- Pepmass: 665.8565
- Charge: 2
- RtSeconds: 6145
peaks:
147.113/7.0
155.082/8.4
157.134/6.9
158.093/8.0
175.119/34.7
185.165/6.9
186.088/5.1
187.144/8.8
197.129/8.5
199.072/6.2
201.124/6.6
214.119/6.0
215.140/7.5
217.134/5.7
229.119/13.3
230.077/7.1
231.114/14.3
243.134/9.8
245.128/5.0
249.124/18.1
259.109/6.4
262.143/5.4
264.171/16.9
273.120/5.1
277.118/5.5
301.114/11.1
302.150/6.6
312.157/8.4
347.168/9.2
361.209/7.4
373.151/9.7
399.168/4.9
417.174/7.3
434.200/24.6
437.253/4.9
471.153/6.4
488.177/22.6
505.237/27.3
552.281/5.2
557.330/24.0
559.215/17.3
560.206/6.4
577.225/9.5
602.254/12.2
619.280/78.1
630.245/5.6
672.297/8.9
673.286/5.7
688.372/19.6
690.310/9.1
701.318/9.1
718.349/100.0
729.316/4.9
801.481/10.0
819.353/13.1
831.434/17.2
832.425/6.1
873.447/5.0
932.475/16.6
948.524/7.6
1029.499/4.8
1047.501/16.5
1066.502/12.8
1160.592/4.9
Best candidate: IDGPFIMPVVDK
Estimated confidence: 0.90
Modifications: none; Monoisotopic mass: 1329.7003 Da; Intensity explained: 11%; Cleavages seen: 7 of 11; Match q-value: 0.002; From protein: Eukaryotic peptide chain release factor GTP-binding subunit (692806, Q2F6A7); Organism: Bombyx mori; Observed mass: 1329.698 Da; Residues whose order the peaks leave open: I1-D2, G3-P4, F5-I6, P8-V9
Peak annotations: y1 at 147.11, y2 at 262.14, y3 at 361.21, y5 at 557.33, y6 at 688.37, y8 at 948.52, b2 at 229.12, a2 at 201.12

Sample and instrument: The biological source of the sample is Bombyx mori. Experimental condition: material: whole animal; time: egg, freshly laid (white); stage: egg. Digested with trypsin. MS2 spectra: HCD, acquired on Orbitrap Exploris 480.